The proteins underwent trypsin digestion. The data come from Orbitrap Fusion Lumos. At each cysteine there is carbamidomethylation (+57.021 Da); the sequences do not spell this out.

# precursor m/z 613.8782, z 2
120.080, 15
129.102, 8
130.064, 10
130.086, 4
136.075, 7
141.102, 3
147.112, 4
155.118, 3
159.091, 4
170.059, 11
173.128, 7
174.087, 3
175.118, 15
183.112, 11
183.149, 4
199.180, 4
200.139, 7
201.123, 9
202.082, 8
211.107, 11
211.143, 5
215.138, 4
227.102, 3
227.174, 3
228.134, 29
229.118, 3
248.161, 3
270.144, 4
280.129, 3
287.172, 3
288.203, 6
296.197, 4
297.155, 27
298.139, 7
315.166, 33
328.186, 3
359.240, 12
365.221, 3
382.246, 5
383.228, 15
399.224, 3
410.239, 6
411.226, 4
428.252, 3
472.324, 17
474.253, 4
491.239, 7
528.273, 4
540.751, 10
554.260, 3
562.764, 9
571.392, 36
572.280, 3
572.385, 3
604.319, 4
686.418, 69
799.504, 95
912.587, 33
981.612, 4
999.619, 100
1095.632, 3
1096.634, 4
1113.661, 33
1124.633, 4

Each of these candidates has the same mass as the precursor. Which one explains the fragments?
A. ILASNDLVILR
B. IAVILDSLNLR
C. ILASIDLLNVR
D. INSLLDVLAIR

Answer D: INSLLDVLAIR.

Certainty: 99%
Peak identities: 173.13 [int(SL-CO)] | 174.09 [int(NS-CO)] | 175.12 [y1] | 183.11 [int(SL-H2O)] | 199.18 [int(LL-CO)] | 200.14 [a2] | 201.12 [int(SL)] | 202.08 [int(NS)] | 211.11 [b2-NH3] | 227.17 [int(LL)] | 228.13 [b2] | 229.12 [int(LD)] | 287.17 [a3] | 288.20 [y2] | 297.16 [b3-H2O] | 298.14 [b3-NH3] | 315.17 [b3] | 328.19 [int(LDV)] | 359.24 [y3] | 399.22 [int(DVLA)] | 410.24 [b4-H2O] | 411.23 [b4-NH3] | 428.25 [b4] | 472.32 [y4] | 571.39 [y5] | 686.42 [y6] | 799.50 [y7] | 912.59 [y8] | 981.61 [y9-H2O] | 999.62 [y9] | 1096.63 [y10-NH3] | 1113.66 [y10]